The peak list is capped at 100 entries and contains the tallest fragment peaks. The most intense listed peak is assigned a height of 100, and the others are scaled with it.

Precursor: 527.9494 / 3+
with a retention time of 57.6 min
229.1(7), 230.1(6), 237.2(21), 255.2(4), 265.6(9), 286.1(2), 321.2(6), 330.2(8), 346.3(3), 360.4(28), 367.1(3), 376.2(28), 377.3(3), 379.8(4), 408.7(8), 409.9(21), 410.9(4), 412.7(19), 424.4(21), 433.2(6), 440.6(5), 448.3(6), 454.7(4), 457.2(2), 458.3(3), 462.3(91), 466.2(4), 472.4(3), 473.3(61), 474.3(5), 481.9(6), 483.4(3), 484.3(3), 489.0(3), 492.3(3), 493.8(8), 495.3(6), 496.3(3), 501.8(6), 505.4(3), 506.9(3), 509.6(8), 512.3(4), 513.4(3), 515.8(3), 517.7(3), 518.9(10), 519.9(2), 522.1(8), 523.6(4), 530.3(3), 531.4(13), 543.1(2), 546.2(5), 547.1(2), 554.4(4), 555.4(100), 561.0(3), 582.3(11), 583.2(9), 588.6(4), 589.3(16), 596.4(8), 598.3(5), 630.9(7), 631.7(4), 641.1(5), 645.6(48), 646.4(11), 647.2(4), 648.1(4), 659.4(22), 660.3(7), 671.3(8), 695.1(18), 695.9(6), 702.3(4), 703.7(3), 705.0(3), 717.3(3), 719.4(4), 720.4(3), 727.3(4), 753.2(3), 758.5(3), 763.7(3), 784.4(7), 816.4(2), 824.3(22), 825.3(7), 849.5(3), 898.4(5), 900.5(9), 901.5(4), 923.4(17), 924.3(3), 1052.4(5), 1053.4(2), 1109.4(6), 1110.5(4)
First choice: (+229.16)-LEQYC(+57.02)GEPK(+229.16)
P(correct): 0.80
Other candidates: (+229.16)-LEQYC(+57.02)EGPK(+229.16) - 0.10
These differ by one swap of neighbours.
What each peak is, assuming the first: 237.2 is y2++, 330.2 is y4++, 376.2 is y1+, 377.3 is y1+ iso1, 462.3 is b5++, 472.4 is b2+, 473.3 is y2+, 474.3 is y2+ iso1, 522.1 is p-H2O+++, 555.4 is b7++, 582.3 is b3-H2O+, 659.4 is y4+, 660.3 is y4+ iso1, 923.4 is b5+, 924.3 is b5+ iso1

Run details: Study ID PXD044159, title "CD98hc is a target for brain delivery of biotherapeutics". Species sampled: Homo sapiens. Proteins were subjected to digestion with trypsin. Note that the data were acquired on Orbitrap Fusion with CID fragmentation. The fragment scans are low resolution (about ±0.5 m/z).